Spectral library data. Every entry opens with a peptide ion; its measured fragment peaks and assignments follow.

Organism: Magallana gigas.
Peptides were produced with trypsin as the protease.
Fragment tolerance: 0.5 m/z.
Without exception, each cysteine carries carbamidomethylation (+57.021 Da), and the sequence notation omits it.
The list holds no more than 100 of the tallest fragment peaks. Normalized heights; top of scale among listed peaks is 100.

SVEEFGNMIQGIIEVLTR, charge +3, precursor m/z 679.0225
276.2 28 y2
277.3 4
365.8 6
389.3 12 y3
422.6 3
445.2 9 b4
488.4 19 y4
489.4 6 y4 isotope
504.4 4
505.9 9 y9-18^2
515.0 16 y9^2
545.1 3
568.5 4
571.6 5
574.1 3
592.2 9 b5
593.2 4 b5 isotope
596.7 6
597.4 4
599.3 4 y5-18
600.9 3
605.2 4
611.5 8
617.3 40 y5
618.5 11 y5 isotope
619.4 3
636.7 6
637.4 4
639.4 11
640.4 3
643.9 5
644.8 7
649.1 4
649.9 4
653.5 48 b12^2
654.3 5
658.5 4
661.4 5
667.2 86
669.9 3
700.8 4
710.0 21 b13^2
710.9 3
712.6 3
713.4 4
714.3 3
722.3 7
723.1 7
730.5 48 y6
731.5 18 y6 isotope
732.5 4
738.0 3
763.4 5 b7
764.4 3
767.3 3
773.3 3
774.6 22 b14^2
775.4 3
786.9 7
787.5 7
796.2 11 y14^2
801.5 3
810.6 13
811.4 7
816.2 4
824.1 71 b15^2
824.9 9
828.8 6
831.5 3
843.5 3 y7
861.1 5
862.5 4
867.6 8
871.7 7
877.3 4
880.7 100 b16^2
881.4 26
894.3 13 b8
895.4 6 b8 isotope
900.5 20 y8
901.5 7 y8 isotope
907.3 3
915.9 4
916.7 10
922.3 4
925.2 14 y16^2
926.1 6
930.9 12 b17^2
931.7 19
990.5 3
1007.5 7 b9
1008.4 4 b9 isotope
1028.6 10 y9
1029.7 4 y9 isotope
1135.5 6 b10
1136.5 4 b10 isotope
1192.5 11 b11
1193.6 5 b11 isotope
1305.6 7 b12
1306.5 5 b12 isotope
Chance of being right: 0.99

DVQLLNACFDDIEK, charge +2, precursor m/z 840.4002
343.2 19 b3
344.2 7
356.3 6
404.3 14
428.3 6 a4
456.2 27 b4
457.2 15
458.2 6
491.2 9
504.3 8 y4
539.2 7
552.4 7
556.5 7
569.2 28 b5
570.2 18
619.3 13 y5
620.3 9
638.3 37
666.4 7 b6-17
667.4 6
668.3 7
683.4 9 b6
684.4 7
685.4 15
718.8 14
719.6 10
725.0 21
725.8 9
727.8 32
733.8 29
734.5 19
737.5 11
738.3 9
749.2 5 y6-17
754.4 23 b7
755.4 24
766.4 16 y6
767.4 68
768.3 12
781.8 6
789.1 14
799.3 8
816.4 17
823.6 32
829.5 11
832.1 24
832.9 8
866.5 38
867.5 6
897.3 8 b8-17
898.4 22
909.4 8 y7-17
915.3 24
916.4 9
926.3 30 y7
927.4 46
928.4 21
929.3 9
953.8 6
955.1 8
967.5 6
997.4 54 y8
998.4 46
999.4 18
1000.4 6
1027.4 6
1028.3 6
1044.5 29 b9-17
1045.4 8 b9-17 isotope
1061.5 6 b9
1063.6 6
1095.4 6
1111.4 48 y9
1112.4 100
1113.4 40
1114.5 8
1126.5 20
1127.5 8
1176.8 6
1177.7 6
1191.5 11
1224.5 15 y10
1225.5 30
1226.6 12
1255.5 20
1256.5 7
1278.6 13
1279.6 6
1321.2 5
1326.5 26
1327.6 12
1338.6 18
1339.7 11
1347.6 7
1405.7 14
1406.6 6
1454.7 15
1534.5 11
1535.7 20
1536.7 27
Chance of being right: 0.99

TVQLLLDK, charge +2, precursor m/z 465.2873
136.2 2
173.2 22 a2
199.2 4
201.1 18 b2
208.2 3
221.1 3
227.2 2
249.2 12
250.2 3
262.2 4 y2
268.8 10
277.2 7
278.3 2
329.3 5 b3
341.4 2
356.4 4
365.3 12 y6^2
375.3 5 y3
376.7 4
394.3 4
407.4 4
415.0 2
416.4 3
422.9 2
430.3 3
431.9 4
433.0 2
433.9 3
438.7 6
439.3 4
441.3 3
442.4 5 b4
443.5 4
444.1 3
445.0 2
446.1 3
447.4 9
448.3 4
450.6 3
451.4 2
452.5 4
453.4 5
454.2 2
455.7 11
456.5 19 p-18^2
457.5 4
458.6 4
459.2 5
479.5 2
487.0 3
488.3 7 y4
501.4 4
509.9 6
516.6 2
522.6 28
528.4 6
536.3 10
537.3 4
544.3 2
555.3 5 b5
557.7 33
558.5 29
559.5 2
561.3 2
564.1 5
564.9 3
566.1 8
567.1 2
570.9 4
572.1 2
573.4 19
574.5 2
575.5 3
580.0 22
580.9 3
584.4 6
589.4 5
590.5 15
601.4 14 y5
602.4 3 y5 isotope
632.1 2
639.5 3
640.9 5
652.5 3
661.5 12
662.4 2
666.4 2
667.4 2
668.4 4 b6
688.5 4
704.4 8
712.4 5
720.5 6
721.5 3
729.5 100 y6
730.5 16 y6 isotope
731.5 3
774.4 2
783.4 2 b7
787.5 4
Chance of being right: 0.99